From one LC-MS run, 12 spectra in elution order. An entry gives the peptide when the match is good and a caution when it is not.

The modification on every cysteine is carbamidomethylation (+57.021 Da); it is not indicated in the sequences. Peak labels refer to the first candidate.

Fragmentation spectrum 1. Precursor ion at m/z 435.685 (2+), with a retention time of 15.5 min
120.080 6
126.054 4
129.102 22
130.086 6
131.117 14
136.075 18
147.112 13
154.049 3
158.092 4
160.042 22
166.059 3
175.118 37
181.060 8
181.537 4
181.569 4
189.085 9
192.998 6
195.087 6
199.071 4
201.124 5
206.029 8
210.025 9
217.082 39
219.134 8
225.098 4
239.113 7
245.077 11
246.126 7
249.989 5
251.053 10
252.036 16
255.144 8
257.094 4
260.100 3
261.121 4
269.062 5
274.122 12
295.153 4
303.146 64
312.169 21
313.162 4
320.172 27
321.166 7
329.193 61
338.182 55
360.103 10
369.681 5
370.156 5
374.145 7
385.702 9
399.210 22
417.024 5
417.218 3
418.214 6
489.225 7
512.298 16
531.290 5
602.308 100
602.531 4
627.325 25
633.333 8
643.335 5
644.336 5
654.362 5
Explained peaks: none made
Top hit: no reliable match

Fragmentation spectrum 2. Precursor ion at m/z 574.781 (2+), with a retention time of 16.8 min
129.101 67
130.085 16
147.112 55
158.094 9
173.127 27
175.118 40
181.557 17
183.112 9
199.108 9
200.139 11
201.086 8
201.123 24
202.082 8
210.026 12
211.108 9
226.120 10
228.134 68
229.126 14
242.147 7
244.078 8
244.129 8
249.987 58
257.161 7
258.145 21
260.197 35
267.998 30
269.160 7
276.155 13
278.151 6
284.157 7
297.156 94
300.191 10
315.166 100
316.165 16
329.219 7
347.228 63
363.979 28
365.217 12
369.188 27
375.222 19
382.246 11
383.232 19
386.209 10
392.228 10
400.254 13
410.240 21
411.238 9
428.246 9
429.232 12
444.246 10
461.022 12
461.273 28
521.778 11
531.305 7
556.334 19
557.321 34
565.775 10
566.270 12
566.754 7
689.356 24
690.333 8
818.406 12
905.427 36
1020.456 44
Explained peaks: 175.118 (y1), 689.356 (y6), 905.427 (y8), 1020.456 (y9), 244.129 (b2), 158.094 (y1-NH3), 226.120 (b2-H2O), 565.775 (parent-H2O++), 566.270 (parent-NH3++)
Top hit: KDSETGENIR
Probability correct: 90%
Other contenders: none

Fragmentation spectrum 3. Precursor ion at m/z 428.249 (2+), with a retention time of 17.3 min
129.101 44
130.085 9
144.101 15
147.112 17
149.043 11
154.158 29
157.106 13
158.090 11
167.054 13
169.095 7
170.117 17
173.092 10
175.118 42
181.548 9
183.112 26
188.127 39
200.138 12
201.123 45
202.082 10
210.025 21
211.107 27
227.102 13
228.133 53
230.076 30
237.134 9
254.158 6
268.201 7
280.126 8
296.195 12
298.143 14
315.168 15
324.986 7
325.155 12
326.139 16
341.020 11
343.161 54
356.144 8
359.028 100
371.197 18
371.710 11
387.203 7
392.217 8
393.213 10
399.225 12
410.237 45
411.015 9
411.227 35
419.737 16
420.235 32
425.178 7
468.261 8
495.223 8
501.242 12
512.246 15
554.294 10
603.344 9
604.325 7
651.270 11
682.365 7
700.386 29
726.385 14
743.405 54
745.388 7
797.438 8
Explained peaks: none made
Top hit: unassigned

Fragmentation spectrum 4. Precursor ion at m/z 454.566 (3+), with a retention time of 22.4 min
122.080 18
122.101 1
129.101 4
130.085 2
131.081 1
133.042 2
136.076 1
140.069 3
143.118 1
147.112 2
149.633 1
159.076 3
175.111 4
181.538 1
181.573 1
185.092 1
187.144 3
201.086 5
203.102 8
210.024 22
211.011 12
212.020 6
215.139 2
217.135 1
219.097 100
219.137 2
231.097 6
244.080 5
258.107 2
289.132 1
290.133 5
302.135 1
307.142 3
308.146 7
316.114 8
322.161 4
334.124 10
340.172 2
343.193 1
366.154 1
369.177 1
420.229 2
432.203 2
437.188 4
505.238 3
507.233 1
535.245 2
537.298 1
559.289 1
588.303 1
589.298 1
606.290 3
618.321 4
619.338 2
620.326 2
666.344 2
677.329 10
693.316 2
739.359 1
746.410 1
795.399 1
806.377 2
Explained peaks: none made
Top hit: unknown

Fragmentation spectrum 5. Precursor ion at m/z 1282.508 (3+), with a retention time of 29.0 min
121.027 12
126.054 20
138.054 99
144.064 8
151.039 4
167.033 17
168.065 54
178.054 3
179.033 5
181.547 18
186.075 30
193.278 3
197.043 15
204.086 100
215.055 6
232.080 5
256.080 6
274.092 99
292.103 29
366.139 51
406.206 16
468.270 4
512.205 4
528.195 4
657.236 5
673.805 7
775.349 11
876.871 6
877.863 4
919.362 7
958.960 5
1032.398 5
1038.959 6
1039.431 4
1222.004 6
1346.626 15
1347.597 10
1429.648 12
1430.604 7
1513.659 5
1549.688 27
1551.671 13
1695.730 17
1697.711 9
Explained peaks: none made
Top hit: no peptide assigned

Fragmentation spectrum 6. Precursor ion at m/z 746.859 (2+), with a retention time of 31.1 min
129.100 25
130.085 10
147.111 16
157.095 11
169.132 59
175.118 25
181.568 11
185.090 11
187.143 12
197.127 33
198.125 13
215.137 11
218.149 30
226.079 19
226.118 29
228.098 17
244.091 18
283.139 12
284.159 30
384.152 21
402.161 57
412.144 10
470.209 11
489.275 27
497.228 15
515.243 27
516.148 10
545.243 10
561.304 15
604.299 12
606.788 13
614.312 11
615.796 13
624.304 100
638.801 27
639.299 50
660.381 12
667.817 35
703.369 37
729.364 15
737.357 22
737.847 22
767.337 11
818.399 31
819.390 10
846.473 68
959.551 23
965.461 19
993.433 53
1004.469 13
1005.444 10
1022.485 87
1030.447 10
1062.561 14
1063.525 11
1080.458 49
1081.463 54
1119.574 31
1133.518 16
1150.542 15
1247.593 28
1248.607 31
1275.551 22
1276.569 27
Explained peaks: 147.111 (y1), 218.149 (y2), 489.275 (y4), 604.299 (y5), 703.369 (y6), 818.399 (y7), 965.461 (y8), 1022.485 (y9), 1150.542 (y10), 1247.593 (y11), 624.304 (y11++), 667.817 (y12++), 1275.551 (b12), 129.100 (y1-H2O), 130.085 (y1-NH3), 1004.469 (y9-H2O), 1133.518 (y10-NH3), 228.098 (b3-H2O), 737.847 (parent-H2O++), 283.139 (internal PQG), 1248.607 (y11 isotope)
Top hit: ASSPQGFDVDRDAK
Probability correct: 99%
Other contenders: none

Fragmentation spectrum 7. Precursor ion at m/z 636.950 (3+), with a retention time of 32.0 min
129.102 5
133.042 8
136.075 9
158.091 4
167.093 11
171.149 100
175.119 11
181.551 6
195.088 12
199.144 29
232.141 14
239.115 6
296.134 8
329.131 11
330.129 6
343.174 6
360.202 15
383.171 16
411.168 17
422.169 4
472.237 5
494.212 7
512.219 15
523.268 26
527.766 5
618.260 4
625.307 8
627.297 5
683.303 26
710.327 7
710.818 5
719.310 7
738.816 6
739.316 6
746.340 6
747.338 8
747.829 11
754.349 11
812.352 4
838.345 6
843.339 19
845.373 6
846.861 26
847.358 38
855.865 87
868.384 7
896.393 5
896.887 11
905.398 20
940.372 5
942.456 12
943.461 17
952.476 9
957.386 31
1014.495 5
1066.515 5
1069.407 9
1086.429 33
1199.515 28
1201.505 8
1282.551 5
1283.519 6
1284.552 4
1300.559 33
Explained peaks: 175.119 (y1), 232.141 (y2), 360.202 (y3), 523.268 (y4), 683.303 (y5), 843.339 (y6), 422.169 (y6++), 957.386 (y7), 1086.429 (y8), 1199.515 (y9), 1300.559 (y10), 719.310 (y11++), 747.829 (y12++), 812.352 (y13++), 855.865 (y14++), 905.398 (y15++), 199.144 (b2), 472.237 (b5), 952.476 (b9), 1066.515 (b10), 158.091 (y1-NH3), 343.174 (y3-NH3), 1069.407 (y8-NH3), 1282.551 (y10-H2O), 1283.519 (y10-NH3), 738.816 (y12-H2O++), 739.316 (y12-NH3++), 846.861 (y14-H2O++), 847.358 (y14-NH3++), 896.393 (y15-H2O++), 896.887 (y15-NH3++), 171.149 (a2), 167.093 (internal GH-CO), 195.088 (internal GH), 239.115 (internal HT), 411.168 (internal SEGH), 136.075 (imm(Y))
Top hit: VVSEGHTLENCCYQGR
Probability correct: 99%
Other contenders: none

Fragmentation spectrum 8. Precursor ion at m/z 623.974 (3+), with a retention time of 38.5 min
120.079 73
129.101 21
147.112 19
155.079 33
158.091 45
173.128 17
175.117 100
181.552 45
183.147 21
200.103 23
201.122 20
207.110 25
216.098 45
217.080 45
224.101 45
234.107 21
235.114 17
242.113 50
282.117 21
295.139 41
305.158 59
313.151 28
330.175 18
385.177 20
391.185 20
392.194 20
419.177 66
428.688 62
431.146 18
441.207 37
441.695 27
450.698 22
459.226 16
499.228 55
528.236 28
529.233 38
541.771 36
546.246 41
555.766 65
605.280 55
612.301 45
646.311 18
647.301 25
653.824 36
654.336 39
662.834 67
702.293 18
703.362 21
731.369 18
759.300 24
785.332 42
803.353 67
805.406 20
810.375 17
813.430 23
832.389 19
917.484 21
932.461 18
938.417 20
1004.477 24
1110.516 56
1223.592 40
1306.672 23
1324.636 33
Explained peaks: 234.107 (y2), 546.246 (y6), 647.301 (y7), 282.117 (b3), 419.177 (b4), 702.293 (b7), 803.353 (b8), 450.698 (b9++), 499.228 (b10++), 1110.516 (b11), 555.766 (b11++), 1223.592 (b12), 612.301 (b12++), 1324.636 (b13), 662.834 (b13++), 216.098 (y2-H2O), 217.080 (y2-NH3), 528.236 (y6-H2O), 529.233 (y6-NH3), 785.332 (b8-H2O), 441.695 (b9-H2O++), 1306.672 (b13-H2O), 653.824 (b13-H2O++), 155.079 (internal PG), 200.103 (internal AQ), 224.101 (internal PGS-H2O), 242.113 (internal PGS), 313.151 (internal PGSA), 441.207 (internal PGSAQ)
Top hit: SGHHPGETPPLITPGSAQS
Probability correct: 99%
Other contenders: none

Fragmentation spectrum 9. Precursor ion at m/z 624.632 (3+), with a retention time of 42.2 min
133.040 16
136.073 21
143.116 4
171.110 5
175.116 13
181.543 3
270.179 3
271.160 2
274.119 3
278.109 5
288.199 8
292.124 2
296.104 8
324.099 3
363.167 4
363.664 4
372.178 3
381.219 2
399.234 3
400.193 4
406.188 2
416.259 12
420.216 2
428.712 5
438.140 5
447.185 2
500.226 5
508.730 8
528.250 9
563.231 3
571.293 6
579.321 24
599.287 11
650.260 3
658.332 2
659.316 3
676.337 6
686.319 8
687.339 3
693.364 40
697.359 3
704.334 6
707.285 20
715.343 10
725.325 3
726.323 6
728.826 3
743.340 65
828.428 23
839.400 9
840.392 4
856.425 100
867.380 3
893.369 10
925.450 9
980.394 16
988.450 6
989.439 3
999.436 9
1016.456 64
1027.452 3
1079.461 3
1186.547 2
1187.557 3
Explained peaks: 175.116 (y1), 288.199 (y2), 416.259 (y3), 579.321 (y4), 693.364 (y5), 1186.547 (y9), 400.193 (b3), 528.250 (b4), 599.287 (b5), 686.319 (b6), 743.340 (b7), 372.178 (b7++), 856.425 (b8), 428.712 (b8++), 1016.456 (b9), 508.730 (b9++), 399.234 (y3-NH3), 676.337 (y5-NH3), 725.325 (b7-H2O), 726.323 (b7-NH3), 363.167 (b7-H2O++), 363.664 (b7-NH3++), 839.400 (b8-NH3), 999.436 (b9-NH3), 840.392 (b14-H2O++), 571.293 (a5), 715.343 (a7), 828.428 (a8), 143.116 (internal GL-CO), 171.110 (internal GL), 274.119 (internal LC), 296.104 (internal CY-CO), 324.099 (internal CY), 438.140 (internal CYN), 136.073 (imm(Y)), 1187.557 (y9 isotope)
Top hit: NREQASGLCYNYQIR
Probability correct: 99%
Other contenders: none

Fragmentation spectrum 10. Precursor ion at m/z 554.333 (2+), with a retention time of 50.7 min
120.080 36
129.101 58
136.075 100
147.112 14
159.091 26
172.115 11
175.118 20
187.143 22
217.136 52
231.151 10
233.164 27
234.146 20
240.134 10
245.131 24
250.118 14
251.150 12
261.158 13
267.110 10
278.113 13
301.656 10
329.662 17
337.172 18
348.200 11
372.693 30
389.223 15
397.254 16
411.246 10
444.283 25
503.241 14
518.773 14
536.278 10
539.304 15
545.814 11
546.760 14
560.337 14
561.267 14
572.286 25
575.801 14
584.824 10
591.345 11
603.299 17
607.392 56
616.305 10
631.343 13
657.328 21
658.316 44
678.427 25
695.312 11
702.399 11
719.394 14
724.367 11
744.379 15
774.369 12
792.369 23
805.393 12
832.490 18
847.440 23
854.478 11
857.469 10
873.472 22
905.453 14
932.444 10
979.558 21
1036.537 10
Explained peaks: 147.112 (y1), 234.146 (y2), 444.283 (y4), 591.345 (y5), 832.490 (y7), 979.558 (y8), 129.101 (y1-H2O), 545.814 (parent-NH3++), 120.080 (imm(F))
Top hit: KFIQFPLSK
Probability correct: 90%
Other contenders: none

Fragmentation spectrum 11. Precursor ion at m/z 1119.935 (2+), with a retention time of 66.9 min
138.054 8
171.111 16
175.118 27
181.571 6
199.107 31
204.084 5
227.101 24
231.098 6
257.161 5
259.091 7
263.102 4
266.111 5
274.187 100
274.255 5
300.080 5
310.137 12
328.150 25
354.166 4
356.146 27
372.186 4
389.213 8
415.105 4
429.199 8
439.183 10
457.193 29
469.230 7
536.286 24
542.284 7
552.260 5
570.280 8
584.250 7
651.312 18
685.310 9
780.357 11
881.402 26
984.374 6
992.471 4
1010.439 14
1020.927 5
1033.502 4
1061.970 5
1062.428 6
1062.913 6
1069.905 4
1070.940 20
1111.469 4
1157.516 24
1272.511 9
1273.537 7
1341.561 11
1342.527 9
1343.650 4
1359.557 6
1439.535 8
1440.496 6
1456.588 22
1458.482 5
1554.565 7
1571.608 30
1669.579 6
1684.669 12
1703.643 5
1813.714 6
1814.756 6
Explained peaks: none made
Top hit: not identified

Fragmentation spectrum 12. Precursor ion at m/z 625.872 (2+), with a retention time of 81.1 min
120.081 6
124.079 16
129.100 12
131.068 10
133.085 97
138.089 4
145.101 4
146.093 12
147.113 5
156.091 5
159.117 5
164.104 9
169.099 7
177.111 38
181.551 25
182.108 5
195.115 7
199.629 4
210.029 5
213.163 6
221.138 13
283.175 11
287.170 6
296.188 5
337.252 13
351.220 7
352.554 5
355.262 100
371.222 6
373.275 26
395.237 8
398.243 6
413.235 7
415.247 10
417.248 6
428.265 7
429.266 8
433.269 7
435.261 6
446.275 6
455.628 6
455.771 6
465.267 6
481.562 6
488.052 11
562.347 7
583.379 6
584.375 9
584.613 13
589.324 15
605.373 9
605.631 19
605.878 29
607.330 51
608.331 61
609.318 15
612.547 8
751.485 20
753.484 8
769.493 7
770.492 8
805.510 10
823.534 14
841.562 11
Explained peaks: none made
Top hit: unassigned

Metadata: The sample originates from Homo sapiens. The digesting enzyme was trypsin. The instrument was Orbitrap Eclipse, and the fragmentation method was HCD.